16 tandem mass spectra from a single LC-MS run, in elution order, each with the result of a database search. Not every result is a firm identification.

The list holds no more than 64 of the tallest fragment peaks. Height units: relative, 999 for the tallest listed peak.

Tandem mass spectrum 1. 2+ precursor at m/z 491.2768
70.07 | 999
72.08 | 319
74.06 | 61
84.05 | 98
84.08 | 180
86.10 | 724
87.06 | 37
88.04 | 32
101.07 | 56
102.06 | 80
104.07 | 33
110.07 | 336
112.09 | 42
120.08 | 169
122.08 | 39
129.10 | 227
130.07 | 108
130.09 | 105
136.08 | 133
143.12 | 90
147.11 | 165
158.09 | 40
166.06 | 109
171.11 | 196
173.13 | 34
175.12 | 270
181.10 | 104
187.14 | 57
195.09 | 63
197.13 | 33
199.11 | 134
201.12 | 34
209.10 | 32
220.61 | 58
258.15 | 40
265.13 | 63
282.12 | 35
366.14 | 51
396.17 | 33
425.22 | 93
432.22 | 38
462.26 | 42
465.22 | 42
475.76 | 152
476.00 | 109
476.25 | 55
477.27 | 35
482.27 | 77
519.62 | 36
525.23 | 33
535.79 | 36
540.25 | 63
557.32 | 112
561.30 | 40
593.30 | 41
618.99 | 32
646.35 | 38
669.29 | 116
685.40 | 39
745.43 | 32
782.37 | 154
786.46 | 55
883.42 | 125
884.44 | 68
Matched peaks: no assignments
Peptide: no reliable match
Precursor neutral mass: 980.539 Da

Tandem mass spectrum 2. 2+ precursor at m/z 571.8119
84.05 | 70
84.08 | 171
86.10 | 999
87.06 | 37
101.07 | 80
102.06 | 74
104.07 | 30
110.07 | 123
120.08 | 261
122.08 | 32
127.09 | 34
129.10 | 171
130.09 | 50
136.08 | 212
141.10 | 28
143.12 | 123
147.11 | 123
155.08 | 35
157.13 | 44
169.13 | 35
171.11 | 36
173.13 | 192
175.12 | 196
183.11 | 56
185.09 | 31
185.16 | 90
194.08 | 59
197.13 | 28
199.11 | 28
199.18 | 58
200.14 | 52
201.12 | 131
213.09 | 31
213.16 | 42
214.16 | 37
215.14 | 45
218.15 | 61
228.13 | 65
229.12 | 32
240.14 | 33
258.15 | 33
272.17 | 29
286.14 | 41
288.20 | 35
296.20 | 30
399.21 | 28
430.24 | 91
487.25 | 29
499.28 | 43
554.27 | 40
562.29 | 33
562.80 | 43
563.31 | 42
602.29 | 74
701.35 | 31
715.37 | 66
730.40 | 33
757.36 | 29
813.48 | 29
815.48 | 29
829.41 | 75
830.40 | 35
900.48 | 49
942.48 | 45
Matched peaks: 147.11 y1 +K; 218.15 y2 +A; 430.24 y4 +PD; 602.29 y5 +D(cam); 715.37 y6 +I; 829.41 y7 +N; 942.48 y8 +L; 201.12 b2 +LS; 129.10 y1-H2O; 130.09 y1-NH3; 200.14 y2-H2O; 183.11 b2-H2O; 296.20 b3-H2O; 173.13 a2; 562.80 precursor-H2O 2+; 563.31 precursor-NH3 2+; 185.09 PD-CO internal; 213.09 PD internal; 258.15 ID(cam)-CO internal; 286.14 ID(cam) internal; 84.08 K-NH3 immonium; 86.10 L/I immonium; 87.06 N immonium
Peptide: LSLNID(cam)PDAK (about even); alternatively LSLNIDPD(cam)AK (less likely)
Same sequence; the site is what is uncertain.
Precursor neutral mass: 1141.609 Da

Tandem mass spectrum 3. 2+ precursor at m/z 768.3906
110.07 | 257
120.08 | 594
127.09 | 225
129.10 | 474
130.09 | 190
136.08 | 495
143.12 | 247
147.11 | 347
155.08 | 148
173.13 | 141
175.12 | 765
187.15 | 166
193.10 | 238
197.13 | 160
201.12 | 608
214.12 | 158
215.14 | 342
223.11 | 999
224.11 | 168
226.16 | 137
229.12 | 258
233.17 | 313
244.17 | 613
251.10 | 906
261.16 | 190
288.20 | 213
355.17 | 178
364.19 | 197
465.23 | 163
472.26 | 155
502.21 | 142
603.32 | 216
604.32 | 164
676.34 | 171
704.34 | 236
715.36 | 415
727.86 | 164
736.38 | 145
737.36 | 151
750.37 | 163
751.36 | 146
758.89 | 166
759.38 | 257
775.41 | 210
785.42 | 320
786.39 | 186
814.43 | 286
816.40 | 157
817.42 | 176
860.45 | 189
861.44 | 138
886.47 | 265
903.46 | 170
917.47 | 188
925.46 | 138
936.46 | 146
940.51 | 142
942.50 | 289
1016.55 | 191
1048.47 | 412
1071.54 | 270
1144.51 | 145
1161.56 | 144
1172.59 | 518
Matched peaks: 147.11 y1 +K; 244.17 y2 +P; 715.36 y6; 814.43 y7 +V; 942.50 y8 +Q; 1071.54 y9 +E; 1172.59 y10 +T; 251.10 b2 +SY; 364.19 b3 +L; 465.23 b4 +T; 129.10 y1-H2O; 130.09 y1-NH3; 226.16 y2-H2O; 925.46 y8-NH3; 223.11 a2; 759.38 precursor-H2O 2+; 136.08 Y immonium
Peptide: SYLTEQVNQ(deam)DLPK (about even); alternatively SYLTEQVN(deam)QDLPK (about even)
Same sequence; the site is what is uncertain.
Precursor neutral mass: 1534.767 Da

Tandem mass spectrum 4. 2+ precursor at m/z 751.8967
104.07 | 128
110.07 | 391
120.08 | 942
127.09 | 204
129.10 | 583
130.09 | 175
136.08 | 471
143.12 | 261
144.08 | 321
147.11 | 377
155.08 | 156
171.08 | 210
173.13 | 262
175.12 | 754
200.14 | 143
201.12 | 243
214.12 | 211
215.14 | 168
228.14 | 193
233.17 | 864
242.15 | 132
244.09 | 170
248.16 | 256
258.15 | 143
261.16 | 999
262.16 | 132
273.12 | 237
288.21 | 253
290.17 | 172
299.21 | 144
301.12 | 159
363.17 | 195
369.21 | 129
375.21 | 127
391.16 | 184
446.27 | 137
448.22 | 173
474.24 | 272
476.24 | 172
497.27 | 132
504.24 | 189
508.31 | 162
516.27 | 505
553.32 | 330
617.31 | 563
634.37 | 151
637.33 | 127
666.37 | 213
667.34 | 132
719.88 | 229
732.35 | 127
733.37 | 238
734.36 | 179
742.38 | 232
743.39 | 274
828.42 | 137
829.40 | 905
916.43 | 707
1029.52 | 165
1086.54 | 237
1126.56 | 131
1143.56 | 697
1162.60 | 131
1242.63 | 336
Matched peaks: 147.11 y1 +K; 290.17 y2 +E(me); 516.27 y4 +PE; 617.31 y5 +T; 732.35 y6 +D; 829.40 y7 +P; 916.43 y8 +S; 1029.52 y9 +L; 1086.54 y10 +G; 1143.56 y11 +G; 1242.63 y12 +V; 261.16 b2 +IF; 129.10 y1-H2O; 130.09 y1-NH3; 233.17 a2; 743.39 precursor-NH3 2+; 173.13 LS-CO internal; 201.12 LS internal; 214.12 VGG internal; 258.15 GLS internal; 120.08 F immonium
Peptide: IFVGGLSPDTPEE(me)K (about even); alternatively IFVGGLSPDTPE(me)EK (less likely)
Same sequence; the site is what is uncertain.
Precursor neutral mass: 1501.779 Da

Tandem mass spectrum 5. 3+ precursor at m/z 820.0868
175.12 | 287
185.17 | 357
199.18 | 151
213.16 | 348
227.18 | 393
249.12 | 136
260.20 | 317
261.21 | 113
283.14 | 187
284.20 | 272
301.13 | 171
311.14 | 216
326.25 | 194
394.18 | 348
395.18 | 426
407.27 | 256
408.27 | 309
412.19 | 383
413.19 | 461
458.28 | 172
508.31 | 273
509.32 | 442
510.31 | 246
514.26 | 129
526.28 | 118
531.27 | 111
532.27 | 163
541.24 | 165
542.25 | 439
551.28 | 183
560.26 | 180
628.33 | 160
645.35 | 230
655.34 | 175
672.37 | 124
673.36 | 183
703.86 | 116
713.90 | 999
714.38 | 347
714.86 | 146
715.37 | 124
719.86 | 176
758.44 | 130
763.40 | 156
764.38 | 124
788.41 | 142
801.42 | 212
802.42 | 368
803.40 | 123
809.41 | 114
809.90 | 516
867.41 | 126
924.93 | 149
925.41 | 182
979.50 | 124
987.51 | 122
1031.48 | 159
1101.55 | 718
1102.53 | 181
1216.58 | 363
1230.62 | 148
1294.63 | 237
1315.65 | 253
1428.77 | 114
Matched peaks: 175.12 y1 +R; 758.44 y6; 987.51 y8 +ND; 703.86 y12 2+; 809.90 y14 2+ +PD; 867.41 y15 2+ +D; 924.93 y16 2+ +D; 1031.48 y18 2+ +NV; 213.16 b2 +VI; 284.20 b3 +A; 628.33 y5-NH3; 185.17 a2
Peptide: VIAINVDDPDAANYNDINDVK(me)R (less likely); alternatively VIAINVDDPDAANYNDIND(me)VKR (less likely); alternatively VIAINVDDPDAANYND(me)INDVKR (less likely)
Same sequence; the site is what is uncertain.
Precursor neutral mass: 2457.239 Da

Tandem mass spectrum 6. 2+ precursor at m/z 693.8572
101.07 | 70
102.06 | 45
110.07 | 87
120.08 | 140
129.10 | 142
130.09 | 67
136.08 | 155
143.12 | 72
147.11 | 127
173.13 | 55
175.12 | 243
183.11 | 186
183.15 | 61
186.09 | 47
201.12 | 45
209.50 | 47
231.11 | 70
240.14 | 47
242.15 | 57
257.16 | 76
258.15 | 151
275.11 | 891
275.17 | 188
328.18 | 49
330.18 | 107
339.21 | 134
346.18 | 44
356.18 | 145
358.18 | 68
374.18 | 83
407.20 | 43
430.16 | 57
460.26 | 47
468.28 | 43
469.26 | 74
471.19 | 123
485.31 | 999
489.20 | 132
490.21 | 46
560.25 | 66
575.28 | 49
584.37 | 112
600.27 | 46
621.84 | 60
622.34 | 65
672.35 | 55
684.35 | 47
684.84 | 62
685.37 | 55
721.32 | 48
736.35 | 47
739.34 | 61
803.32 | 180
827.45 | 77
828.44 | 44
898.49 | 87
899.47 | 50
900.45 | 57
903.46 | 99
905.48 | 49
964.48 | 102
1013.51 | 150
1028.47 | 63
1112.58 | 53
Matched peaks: 147.11 y1 +K; 275.17 y2 +Q; 485.31 y4 +PI; 584.37 y5 +V; 827.45 y7 +NE; 898.49 y8 +A; 1013.51 y9 +D; 1112.58 y10 +V; 275.11 b2 +(fo)-VM(ox); 374.18 b3 +V; 489.20 b4 +D; 803.32 b7 +ANE; 129.10 y1-H2O; 130.09 y1-NH3; 257.16 y2-H2O; 258.15 y2-NH3; 468.28 y4-NH3; 471.19 b4-H2O; 346.18 a3; 684.84 precursor-H2O 2+; 186.09 AN internal; 242.15 IQ internal; 101.07 Q immonium; 102.06 E immonium
Peptide: (fo)-VM(ox)VDANEVPIQK (highly likely)
Mods: formylation on the N-terminus and oxidation on M2
Formula: C59H99N15O21S
Precursor neutral mass: 1385.700 Da
Residues whose order the peaks leave open: V1-M2, N6-E7, P9-I10

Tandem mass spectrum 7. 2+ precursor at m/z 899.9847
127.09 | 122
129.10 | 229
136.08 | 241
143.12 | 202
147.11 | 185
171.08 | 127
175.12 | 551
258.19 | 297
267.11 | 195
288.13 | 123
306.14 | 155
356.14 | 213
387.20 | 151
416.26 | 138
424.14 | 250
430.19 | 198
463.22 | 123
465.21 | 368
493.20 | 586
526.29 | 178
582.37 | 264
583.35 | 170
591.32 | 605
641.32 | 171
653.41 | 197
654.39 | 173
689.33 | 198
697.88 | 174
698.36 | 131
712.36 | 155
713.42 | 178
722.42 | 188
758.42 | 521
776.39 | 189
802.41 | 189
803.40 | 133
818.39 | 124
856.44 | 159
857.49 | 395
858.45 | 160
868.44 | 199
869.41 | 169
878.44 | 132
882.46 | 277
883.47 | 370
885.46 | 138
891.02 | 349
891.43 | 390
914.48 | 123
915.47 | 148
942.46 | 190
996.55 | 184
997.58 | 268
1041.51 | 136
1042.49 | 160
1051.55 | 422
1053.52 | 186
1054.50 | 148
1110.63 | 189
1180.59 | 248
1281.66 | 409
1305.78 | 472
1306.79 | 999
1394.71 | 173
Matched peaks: 175.12 y1 +R; 416.26 y4 +LGA; 758.42 y8; 857.49 y9 +V; 1051.55 y10 +H(cam); 526.29 y10 2+; 1180.59 y11 +E; 1281.66 y12 +T; 641.32 y12 2+; 1394.71 y13 +L; 697.88 y13 2+; 306.14 b3 +FGT; 942.46 b8; 288.13 b3-H2O; 387.20 b4-H2O; 914.48 a8
Peptide: FGTVLTEH(cam)VAAAELGAR (highly likely)
Mods: carbamidomethylation on H8
Formula: C79H127N23O25
Precursor neutral mass: 1797.955 Da
Residues whose order the peaks leave open: F1-T3, A10-E13, L14-A16

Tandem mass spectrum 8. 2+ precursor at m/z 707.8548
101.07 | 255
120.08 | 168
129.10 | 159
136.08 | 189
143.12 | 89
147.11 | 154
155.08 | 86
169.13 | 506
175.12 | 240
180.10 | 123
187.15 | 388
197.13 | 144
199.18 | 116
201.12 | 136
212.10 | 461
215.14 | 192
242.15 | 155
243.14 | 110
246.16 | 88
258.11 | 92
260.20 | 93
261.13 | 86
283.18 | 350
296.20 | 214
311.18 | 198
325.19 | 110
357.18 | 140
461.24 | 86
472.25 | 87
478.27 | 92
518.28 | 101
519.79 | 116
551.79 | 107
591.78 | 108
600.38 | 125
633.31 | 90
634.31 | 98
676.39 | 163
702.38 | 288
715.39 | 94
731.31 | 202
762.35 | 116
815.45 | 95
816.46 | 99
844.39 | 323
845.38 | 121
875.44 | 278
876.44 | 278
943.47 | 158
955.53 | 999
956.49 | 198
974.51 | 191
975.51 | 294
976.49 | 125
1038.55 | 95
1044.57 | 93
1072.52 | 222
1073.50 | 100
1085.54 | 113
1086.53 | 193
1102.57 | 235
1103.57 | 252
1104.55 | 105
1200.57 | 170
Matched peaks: 175.12 y1 +R; 731.31 y5; 844.39 y6 +L; 943.47 y7 +V; 1072.52 y8 +E; 1200.57 y9 +Q; 215.14 b2 +TL; 472.25 b4 +QE; 591.78 y9-H2O 2+; 197.13 b2-H2O; 325.19 b3-H2O; 187.15 a2; 101.07 Q immonium; 136.08 Y immonium
Peptide: TLQEVLTM(diox)EYR (highly likely)
Mods: dioxidation on M8
Formula: C60H99N15O22S
Precursor neutral mass: 1413.695 Da
Residues whose order the peaks leave open: T1-L2, T7-Y10

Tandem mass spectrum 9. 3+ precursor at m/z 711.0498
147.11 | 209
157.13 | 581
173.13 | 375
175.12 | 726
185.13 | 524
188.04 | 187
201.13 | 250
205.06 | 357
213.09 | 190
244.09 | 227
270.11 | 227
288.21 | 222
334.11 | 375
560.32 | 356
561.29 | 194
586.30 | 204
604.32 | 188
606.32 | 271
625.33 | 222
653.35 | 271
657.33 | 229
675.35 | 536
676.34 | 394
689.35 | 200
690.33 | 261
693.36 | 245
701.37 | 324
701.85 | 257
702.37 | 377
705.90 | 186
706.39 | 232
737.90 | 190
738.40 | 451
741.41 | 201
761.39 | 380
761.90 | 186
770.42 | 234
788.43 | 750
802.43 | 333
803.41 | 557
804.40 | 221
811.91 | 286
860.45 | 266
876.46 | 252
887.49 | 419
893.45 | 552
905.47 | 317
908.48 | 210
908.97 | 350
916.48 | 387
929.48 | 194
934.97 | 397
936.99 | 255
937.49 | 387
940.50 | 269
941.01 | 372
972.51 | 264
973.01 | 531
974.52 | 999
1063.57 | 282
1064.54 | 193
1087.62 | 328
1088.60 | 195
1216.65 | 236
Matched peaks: 175.12 y1 +R; 586.30 y6; 657.33 y7 +A; 770.42 y8 +I; 972.51 y22-NH3 2+; 973.01 y22-NH3 2+ isotope
Peptide: GLP(ox)GVAGAVGEP(ox)GPLGIAGP(ox)P(ox)GAR (less likely); alternatively GLPGVAGAVGEP(ox)GP(ox)LGIAGP(ox)P(ox)GAR (less likely)
Same sequence; the site is what is uncertain.
Precursor neutral mass: 2130.128 Da

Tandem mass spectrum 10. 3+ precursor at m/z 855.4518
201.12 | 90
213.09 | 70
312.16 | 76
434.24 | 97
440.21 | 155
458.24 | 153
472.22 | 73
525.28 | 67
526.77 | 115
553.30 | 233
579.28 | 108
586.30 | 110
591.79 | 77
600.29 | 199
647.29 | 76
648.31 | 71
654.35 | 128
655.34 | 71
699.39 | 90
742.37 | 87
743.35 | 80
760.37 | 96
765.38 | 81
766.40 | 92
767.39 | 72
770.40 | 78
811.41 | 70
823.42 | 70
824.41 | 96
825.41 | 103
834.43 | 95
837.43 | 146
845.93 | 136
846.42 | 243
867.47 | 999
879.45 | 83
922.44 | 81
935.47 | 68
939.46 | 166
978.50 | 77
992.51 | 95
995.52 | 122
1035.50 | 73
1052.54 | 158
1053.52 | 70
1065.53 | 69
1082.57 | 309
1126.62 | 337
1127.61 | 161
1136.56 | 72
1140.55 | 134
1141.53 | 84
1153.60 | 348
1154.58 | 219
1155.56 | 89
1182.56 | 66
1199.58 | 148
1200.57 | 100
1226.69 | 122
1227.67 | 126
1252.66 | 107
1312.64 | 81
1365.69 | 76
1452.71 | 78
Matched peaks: 458.24 y4; 586.30 y5 +Q; 699.39 y6 +L; 867.47 y8 +PA; 434.24 y8 2+; 995.52 y9 +Q; 1082.57 y10 +S; 1153.60 y11 +A; 1252.66 y12 +V; 213.09 b2 +PD; 312.16 b3 +V; 440.21 b4 +Q; 553.30 b5 +I; 654.35 b6 +T; 825.41 b8 +GN; 939.46 b9 +N; 1052.54 b10 +I; 1199.58 b11 +M(ox); 1312.64 b12 +L; 978.50 y9-NH3; 1065.53 y10-NH3; 1136.56 y11-NH3; 922.44 b9-NH3; 1035.50 b10-NH3; 1182.56 b11-NH3
Peptide: PDVQITGNNIM(ox)LVASQPALQGPER (almost certain)
Mods: oxidation on M11
Formula: C109H182N32O37S
Precursor neutral mass: 2563.334 Da
Residues whose order the peaks leave open: P1-D2, G7-N8, P17-A18, G21-R24

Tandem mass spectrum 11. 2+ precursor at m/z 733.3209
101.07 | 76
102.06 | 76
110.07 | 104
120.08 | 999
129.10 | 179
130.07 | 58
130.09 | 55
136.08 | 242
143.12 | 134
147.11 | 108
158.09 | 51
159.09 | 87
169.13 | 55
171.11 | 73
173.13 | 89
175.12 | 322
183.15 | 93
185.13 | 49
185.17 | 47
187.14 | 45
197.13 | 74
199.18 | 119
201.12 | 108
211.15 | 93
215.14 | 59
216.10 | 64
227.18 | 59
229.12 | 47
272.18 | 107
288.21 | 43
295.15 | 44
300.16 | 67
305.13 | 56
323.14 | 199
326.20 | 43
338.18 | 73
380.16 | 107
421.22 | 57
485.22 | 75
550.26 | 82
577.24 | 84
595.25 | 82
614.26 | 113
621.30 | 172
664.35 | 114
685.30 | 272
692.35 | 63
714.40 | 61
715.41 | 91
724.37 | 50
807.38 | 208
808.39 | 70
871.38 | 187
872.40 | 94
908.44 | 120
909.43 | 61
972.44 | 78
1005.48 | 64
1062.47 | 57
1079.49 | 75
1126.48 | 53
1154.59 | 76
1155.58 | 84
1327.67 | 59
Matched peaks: 175.12 y1 +R; 338.18 y2 +Y; 485.22 y3 +M(ox); 614.26 y4 +E; 685.30 y5 +A; 871.38 y6 +W; 323.14 b2 +(fo)-FF; 380.16 b3 +G; 595.25 b5 +NT; 158.09 y1-NH3; 421.22 y3-CH4SO; 550.26 y4-CH4SO; 621.30 y5-CH4SO; 807.38 y6-CH4SO; 1126.48 y9-NH3; 305.13 b2-H2O; 577.24 b5-H2O; 295.15 a2; 216.10 NT internal; 102.06 E immonium; 120.08 F immonium; 136.08 Y immonium; 159.09 W immonium
Peptide: (fo)-FFGNTWAEM(ox)YR (highly likely)
Mods: formylation on the N-terminus and oxidation on M9
Formula: C68H88N16O19S
Precursor neutral mass: 1464.627 Da
Residues whose order the peaks leave open: F1-F2, N4-T5

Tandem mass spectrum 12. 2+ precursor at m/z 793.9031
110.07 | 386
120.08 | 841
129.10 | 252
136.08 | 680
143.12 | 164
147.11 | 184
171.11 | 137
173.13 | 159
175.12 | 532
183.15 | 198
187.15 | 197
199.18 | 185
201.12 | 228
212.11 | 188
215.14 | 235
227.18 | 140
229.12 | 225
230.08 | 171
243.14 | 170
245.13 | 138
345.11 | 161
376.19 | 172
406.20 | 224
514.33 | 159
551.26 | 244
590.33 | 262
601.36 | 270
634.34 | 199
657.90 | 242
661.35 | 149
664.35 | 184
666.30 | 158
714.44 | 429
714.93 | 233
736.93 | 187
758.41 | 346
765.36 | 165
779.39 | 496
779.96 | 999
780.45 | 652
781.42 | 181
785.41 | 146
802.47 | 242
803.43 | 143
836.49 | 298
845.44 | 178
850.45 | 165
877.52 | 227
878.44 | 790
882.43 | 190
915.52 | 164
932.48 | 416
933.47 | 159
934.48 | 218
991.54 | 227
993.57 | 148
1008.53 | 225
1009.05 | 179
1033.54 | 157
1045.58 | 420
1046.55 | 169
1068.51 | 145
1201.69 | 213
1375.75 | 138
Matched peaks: 175.12 y1 +R; 634.34 y5; 781.42 y6 +F; 882.43 y7 +T; 1068.51 y9 +AD; 243.14 b2 +(fo)-TL; 406.20 b3 +Y; 590.33 b5 +LA; 215.14 a2; 120.08 F immonium; 136.08 Y immonium
Peptide: (fo)-TLYLADTFPTNFR (about even)
Precursor neutral mass: 1585.792 Da

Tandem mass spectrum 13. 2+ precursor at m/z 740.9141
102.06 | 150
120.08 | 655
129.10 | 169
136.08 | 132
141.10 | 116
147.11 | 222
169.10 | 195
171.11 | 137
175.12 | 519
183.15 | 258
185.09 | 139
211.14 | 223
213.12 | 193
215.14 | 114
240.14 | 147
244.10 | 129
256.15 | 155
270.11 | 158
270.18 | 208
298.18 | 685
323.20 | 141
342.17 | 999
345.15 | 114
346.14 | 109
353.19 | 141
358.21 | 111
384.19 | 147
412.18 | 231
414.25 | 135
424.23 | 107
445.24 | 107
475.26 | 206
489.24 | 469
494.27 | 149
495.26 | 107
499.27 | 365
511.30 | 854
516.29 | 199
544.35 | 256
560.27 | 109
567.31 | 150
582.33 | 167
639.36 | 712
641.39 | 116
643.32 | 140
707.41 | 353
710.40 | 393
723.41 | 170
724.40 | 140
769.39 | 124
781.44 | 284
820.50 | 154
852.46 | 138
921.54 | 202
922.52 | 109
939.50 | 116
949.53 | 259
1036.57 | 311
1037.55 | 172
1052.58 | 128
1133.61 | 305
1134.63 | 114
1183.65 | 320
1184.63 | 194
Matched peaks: 147.11 y1 +K; 544.35 y5; 707.41 y6 +Y; 820.50 y7 +L; 921.54 y8 +T; 1036.57 y9 +D; 1183.65 y10 +F; 298.18 b3 +(fo)-GLV; 445.24 b4 +F; 560.27 b5 +D; 129.10 y1-H2O; 643.32 b6-H2O; 171.11 a2; 270.18 a3; 120.08 F immonium; 136.08 Y immonium
Peptide: (fo)-GLVFDTLYGNLLK (about even)
Precursor neutral mass: 1479.814 Da

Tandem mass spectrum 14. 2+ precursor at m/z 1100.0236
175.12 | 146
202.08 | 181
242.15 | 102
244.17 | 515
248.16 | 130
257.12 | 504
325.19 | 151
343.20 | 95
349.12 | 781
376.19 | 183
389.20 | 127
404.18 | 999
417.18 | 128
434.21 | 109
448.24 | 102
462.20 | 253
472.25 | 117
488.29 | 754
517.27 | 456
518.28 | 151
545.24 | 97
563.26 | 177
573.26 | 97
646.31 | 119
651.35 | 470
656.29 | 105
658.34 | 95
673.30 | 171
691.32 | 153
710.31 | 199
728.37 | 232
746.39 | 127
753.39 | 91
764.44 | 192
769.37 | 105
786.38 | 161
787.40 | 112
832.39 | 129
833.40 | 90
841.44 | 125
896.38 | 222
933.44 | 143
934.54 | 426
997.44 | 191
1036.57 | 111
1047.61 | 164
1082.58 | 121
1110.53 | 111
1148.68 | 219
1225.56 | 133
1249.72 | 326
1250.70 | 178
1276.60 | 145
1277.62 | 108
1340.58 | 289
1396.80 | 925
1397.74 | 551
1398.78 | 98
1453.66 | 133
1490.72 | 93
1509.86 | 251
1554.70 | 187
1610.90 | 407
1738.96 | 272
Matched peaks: 248.16 y2 +TK; 448.24 y4 +AE; 563.26 y5 +D; 710.31 y6 +M(ox); 896.38 y7 +W; 997.44 y8 +T; 1110.53 y9 +L; 1225.56 y10 +D; 1340.58 y11 +D; 1453.66 y12 +L; 1554.70 y13 +T; 257.12 b2 +(fo)-EV; 404.18 b3 +F; 517.27 b4 +I; 646.31 y6-CH4SO; 832.39 y7-CH4SO; 728.37 b6-H2O; 841.44 b7-H2O; 376.19 a3; 325.19 IQT-H2O internal; 343.20 IQT internal; 488.29 VFIQ internal
Peptide: (fo)-EVFIQTLDDLTWM(ox)DAETK (highly likely)
Mods: formylation on the N-terminus and oxidation on M13
Formula: C97H147N21O35S
Precursor neutral mass: 2198.033 Da
Residues whose order the peaks leave open: E1-V2, A15-E16, T17-K18

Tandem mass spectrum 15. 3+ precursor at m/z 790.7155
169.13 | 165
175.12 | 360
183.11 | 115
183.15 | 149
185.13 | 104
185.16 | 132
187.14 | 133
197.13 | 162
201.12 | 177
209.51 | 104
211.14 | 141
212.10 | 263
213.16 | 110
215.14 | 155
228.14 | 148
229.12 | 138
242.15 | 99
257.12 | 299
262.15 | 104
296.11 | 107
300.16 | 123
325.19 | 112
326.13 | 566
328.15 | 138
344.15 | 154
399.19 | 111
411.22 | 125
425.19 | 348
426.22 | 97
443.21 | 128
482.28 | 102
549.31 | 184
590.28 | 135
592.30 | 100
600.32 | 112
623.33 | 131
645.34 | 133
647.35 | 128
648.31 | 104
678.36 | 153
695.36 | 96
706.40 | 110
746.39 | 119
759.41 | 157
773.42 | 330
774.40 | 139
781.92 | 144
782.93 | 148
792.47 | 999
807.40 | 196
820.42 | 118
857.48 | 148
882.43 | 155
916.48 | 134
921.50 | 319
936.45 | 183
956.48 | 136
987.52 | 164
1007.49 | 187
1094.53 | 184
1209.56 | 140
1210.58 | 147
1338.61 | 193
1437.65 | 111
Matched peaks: 549.31 y5; 678.36 y6 +E; 807.40 y7 +E; 936.45 y8 +E; 1007.49 y9 +A; 1094.53 y10 +S; 1209.56 y11 +D; 1338.61 y12 +E; 1437.65 y13 +V; 257.12 b2 +(fo)-VE; 344.15 b3 +S; 443.21 b4 +V; 590.28 b5 +F; 326.13 b3-H2O; 229.12 a2
Peptide: (fo)-VESVFETLVEDSAEEESTLTK (highly likely)
Mods: formylation on the N-terminus
Formula: C101H160N22O43
Precursor neutral mass: 2369.125 Da
Residues whose order the peaks leave open: V1-E2, E6-L8, S17-K21

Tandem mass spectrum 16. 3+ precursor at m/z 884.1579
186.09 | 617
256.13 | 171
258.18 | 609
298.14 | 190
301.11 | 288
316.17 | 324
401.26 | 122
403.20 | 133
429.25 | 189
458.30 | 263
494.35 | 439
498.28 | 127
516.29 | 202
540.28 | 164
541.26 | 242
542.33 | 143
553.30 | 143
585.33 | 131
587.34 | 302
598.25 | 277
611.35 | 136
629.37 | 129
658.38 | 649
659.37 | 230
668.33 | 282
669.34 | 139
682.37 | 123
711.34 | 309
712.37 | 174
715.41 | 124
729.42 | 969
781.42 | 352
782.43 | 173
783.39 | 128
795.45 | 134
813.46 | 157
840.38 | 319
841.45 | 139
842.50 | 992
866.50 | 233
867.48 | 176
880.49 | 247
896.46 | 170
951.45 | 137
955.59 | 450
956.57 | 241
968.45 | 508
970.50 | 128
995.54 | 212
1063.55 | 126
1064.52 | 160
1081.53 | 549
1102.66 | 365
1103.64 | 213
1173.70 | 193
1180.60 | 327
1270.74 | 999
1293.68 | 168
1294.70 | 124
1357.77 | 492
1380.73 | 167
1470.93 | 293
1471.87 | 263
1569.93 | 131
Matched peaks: no assignments
Peptide: unknown
Precursor neutral mass: 2649.452 Da

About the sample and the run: The sample was prepared from Homo sapiens. FFPE sections deparaffinized (xylene, ethanol series), lysed/reduced/alkylated at 99°C, trypsin digested, C18 desalted; EASY-nLC 1200 C18 75 min gradient on Q Exactive HF-X, DDA, HCD. The sample: material: kidney biopsy, formalin-fixed paraffin-embedded; clinical group: focal segmental glomerulosclerosis (children). Proteins were subjected to digestion with trypsin. The experiment used HCD for fragmentation.